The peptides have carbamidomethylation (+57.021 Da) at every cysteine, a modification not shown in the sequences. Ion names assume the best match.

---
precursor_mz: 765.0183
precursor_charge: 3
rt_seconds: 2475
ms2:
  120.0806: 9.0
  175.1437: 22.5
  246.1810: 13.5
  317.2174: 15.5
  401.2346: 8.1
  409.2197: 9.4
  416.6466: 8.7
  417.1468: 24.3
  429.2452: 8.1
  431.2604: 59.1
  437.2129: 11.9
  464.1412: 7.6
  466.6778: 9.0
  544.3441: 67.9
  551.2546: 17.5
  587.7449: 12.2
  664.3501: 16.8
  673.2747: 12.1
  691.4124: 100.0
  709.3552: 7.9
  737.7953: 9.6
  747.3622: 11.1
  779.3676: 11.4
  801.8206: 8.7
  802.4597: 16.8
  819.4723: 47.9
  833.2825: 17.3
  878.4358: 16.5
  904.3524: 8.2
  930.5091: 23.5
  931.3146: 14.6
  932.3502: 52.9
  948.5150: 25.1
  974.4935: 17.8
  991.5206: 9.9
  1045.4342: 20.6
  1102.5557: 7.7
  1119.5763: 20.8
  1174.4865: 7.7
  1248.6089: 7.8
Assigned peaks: 317.22 [y3 +IGK] | 932.35 [b7] | 673.27 [b10++ +YHL]
Rank 1: ECDWLNNYHLTCRDVIGK
Estimated confidence: 0.55
Could also be: something unlisted (0.45)
Precursor neutral mass: 2292.033 Da

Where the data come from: Organism of origin: Homo sapiens. The study identifies proteins that interact with PDLIM1 in the HTR8/SVneo human trophoblast cell line. Lysates were immunoprecipitated with a PDLIM1 antibody or a species-matched control IgG, and the bound proteins were identified by LC-MS/MS. Sample details: strain: HTR8/SVneo; material: cell lysate; extract: immunoprecipitation (protein A/G beads), SDS-PAGE. Proteolysis was carried out with trypsin. Data were collected with HCD fragmentation on LTQ Orbitrap Elite.